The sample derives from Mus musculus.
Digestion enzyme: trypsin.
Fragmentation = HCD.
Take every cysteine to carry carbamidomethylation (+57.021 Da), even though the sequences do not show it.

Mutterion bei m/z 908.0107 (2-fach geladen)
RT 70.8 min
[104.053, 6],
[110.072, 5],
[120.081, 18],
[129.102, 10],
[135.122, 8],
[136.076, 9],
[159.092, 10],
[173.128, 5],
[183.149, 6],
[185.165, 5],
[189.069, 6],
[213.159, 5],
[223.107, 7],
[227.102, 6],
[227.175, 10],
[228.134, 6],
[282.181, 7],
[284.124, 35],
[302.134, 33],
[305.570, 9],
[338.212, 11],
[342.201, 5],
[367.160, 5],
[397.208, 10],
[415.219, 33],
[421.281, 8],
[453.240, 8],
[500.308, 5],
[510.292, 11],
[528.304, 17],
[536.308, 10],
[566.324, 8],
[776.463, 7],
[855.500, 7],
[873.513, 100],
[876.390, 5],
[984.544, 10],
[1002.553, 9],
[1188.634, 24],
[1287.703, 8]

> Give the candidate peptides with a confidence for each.
DSVLLVWEPPIIDGGAK(+6)
Reliability: 90%
Other possibilities: none

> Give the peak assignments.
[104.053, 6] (n/a),
[110.072, 5] (n/a),
[120.081, 18] (n/a),
[129.102, 10] (n/a),
[135.122, 8] (y1-H2O+),
[136.076, 9] (n/a),
[159.092, 10] (imm. W),
[173.128, 5] (n/a),
[183.149, 6] (n/a),
[185.165, 5] (VL-CO internal),
[189.069, 6] (n/a),
[213.159, 5] (VL internal),
[223.107, 7] (n/a),
[227.102, 6] (EP internal),
[227.175, 10] (LL internal),
[228.134, 6] (n/a),
[282.181, 7] (n/a),
[284.124, 35] (b3-H2O+),
[302.134, 33] (b3+),
[305.570, 9] (n/a),
[338.212, 11] (y4+),
[342.201, 5] (IID internal),
[367.160, 5] (n/a),
[397.208, 10] (b4-H2O+),
[415.219, 33] (b4+),
[421.281, 8] (PPII internal),
[453.240, 8] (y5+),
[500.308, 5] (a5+),
[510.292, 11] (b5-H2O+),
[528.304, 17] (b5+),
[536.308, 10] (PPIID internal),
[566.324, 8] (y6+),
[776.463, 7] (y8+),
[855.500, 7] (y9-H2O+),
[873.513, 100] (y9+),
[876.390, 5] (n/a),
[984.544, 10] (y10-H2O+),
[1002.553, 9] (y10+),
[1188.634, 24] (y11+),
[1287.703, 8] (y12+)

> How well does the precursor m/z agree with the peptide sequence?
The deviation from the calculated m/z of 908.0033 is +8.1 ppm.